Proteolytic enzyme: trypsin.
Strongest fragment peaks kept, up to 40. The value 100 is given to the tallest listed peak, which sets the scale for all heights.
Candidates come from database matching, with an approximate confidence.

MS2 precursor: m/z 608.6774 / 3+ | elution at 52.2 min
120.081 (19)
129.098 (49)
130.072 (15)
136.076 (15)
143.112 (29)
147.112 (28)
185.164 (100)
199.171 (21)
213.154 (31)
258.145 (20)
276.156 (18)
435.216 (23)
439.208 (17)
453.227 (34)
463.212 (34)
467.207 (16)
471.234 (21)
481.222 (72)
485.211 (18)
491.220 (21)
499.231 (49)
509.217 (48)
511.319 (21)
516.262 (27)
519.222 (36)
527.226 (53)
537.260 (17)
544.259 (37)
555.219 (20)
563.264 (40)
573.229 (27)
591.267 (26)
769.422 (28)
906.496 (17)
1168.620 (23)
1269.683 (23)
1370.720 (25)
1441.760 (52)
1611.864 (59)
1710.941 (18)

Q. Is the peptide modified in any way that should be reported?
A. No, none.

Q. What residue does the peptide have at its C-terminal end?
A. Lysine (K).

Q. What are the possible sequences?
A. IVGIATTFDKEFLIEK
Estimated confidence: very high, 99%

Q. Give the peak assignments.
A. 147.112 y1; 276.156 y2; 1168.620 y9; 1269.683 y10; 1370.720 y11; 1441.760 y12; 1611.864 y14; 1710.941 y15; 258.145 y2-H2O; 185.164 a2; 120.081 imm(F)